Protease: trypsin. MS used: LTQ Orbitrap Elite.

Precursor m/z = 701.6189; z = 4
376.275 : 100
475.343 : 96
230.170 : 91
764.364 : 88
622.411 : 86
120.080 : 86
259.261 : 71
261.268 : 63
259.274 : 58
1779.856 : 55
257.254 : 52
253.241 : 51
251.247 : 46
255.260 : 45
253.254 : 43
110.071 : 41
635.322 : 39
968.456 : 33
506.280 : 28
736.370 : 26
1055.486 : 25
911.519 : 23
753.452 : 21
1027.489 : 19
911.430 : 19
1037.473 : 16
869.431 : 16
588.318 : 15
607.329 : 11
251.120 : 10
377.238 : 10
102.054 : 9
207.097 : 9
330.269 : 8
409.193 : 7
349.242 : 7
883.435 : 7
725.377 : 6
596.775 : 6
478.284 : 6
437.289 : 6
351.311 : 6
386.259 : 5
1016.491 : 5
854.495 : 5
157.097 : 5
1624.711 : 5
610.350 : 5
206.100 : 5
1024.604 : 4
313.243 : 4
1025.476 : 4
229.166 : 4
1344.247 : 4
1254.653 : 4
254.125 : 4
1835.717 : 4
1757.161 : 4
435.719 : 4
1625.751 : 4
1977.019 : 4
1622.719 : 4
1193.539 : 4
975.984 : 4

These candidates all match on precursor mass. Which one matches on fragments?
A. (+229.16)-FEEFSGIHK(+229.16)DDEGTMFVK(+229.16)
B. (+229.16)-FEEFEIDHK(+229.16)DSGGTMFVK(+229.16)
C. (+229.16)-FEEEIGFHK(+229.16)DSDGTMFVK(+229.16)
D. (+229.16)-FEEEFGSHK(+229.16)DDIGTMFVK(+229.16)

The peptide is (+229.16)-FEEEFGSHK(+229.16)DDIGTMFVK(+229.16) (D). Matches among the b and y ions: 10 for A, 10 for B, 10 for C and 17 for D.

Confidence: 99%
What each peak is:
- Imm-E, 102.05
- Imm-H, 110.07
- Imm-F, 120.08
- cleaved tag, 230.17
- a1, 349.24
- y1, 376.28
- b1, 377.24
- y2, 475.34
- a2, 478.28
- b2, 506.28
- K(+229.16)DD internal, 588.32
- b8 2+, 596.78
- a3, 607.33
- HK(+229.16)D internal, 610.35
- y3, 622.41
- b3, 635.32
- HK(+229.16)DD internal, 725.38
- a4, 736.37
- y4, 753.45
- b4, 764.36
- y5, 854.50
- a5, 883.44
- b5, 911.43
- y6, 911.52
- b6, 968.46
- y7, 1024.60
- a7, 1027.49
- b7-H2O, 1037.47
- b7, 1055.49
- y9, 1254.65
- b11, 1779.86